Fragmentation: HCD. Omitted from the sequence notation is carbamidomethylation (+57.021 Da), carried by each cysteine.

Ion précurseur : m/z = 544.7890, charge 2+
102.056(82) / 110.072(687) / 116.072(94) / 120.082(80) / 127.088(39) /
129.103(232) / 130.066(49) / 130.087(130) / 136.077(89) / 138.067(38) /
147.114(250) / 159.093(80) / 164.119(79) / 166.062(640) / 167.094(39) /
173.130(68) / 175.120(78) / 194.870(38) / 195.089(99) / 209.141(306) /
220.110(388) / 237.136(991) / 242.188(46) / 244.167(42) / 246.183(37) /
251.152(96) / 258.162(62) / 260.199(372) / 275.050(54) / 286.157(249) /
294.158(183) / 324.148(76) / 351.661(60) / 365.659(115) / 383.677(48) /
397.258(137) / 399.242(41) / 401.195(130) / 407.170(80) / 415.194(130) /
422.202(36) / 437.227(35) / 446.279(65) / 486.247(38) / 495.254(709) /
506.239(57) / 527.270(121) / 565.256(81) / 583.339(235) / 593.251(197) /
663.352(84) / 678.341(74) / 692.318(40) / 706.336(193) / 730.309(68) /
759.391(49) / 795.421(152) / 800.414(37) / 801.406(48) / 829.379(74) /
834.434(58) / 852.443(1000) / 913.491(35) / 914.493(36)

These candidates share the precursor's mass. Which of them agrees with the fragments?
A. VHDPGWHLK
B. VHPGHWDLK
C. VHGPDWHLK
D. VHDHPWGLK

C
Matched ions (b and y): 11 for A, 7 for B, 13 for C and 7 for D.

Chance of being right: 99%
Explained peaks: 110.072 [Imm-H]; 129.103 [y1-H2O]; 130.087 [y1-NH3]; 147.114 [y1]; 159.093 [Imm-W]; 167.094 [internal HG-CO]; 195.089 [internal HG]; 209.141 [a2]; 237.136 [b2]; 242.188 [y2-H2O]; 251.152 [internal HL]; 260.199 [y2]; 294.158 [b3]; 324.148 [internal WH]; 397.258 [y3]; 407.170 [internal HGPD]; 415.194 [b7++]; 486.247 [y8-H2O++]; 495.254 [y8++]; 506.239 [b5]; 583.339 [y4]; 692.318 [b6]; 795.421 [y6]; 829.379 [b7]; 834.434 [y7-H2O]; 852.443 [y7]